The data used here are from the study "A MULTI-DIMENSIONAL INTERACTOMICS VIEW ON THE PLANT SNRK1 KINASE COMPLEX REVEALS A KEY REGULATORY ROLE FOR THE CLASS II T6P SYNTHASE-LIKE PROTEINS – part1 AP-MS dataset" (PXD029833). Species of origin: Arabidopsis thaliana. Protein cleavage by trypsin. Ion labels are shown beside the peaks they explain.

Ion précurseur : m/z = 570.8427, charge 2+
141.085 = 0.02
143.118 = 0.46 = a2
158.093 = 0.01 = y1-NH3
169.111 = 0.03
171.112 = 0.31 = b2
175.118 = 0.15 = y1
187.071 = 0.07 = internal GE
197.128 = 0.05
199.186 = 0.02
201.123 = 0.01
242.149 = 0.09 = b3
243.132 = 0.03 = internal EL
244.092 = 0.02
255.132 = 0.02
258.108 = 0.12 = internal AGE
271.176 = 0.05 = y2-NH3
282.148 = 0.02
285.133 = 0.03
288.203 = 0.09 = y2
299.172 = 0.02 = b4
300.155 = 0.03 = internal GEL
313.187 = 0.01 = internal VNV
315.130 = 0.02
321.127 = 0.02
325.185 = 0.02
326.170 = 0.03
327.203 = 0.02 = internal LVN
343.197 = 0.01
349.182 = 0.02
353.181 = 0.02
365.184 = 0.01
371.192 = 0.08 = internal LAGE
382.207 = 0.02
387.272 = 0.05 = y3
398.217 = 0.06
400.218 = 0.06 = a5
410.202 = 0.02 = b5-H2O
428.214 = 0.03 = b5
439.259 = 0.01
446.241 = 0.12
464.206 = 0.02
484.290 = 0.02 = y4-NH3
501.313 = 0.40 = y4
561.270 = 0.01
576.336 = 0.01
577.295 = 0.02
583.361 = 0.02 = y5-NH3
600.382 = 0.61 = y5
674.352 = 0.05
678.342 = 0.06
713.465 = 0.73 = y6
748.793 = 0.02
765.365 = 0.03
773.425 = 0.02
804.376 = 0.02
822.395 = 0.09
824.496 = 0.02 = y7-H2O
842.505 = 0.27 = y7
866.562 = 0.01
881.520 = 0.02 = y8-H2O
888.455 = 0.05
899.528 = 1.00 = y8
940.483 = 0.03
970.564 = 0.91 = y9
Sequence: GLAGELVNVLR [0.99]
Chemical formula: C50H89N15O15; Calculated mass: 1139.6663 Da; Mass error: +4.0 ppm; Share of listed intensity explained: 85%; Bonds covered: 9 of 10; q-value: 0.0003; Measured neutral mass: 1139.671 Da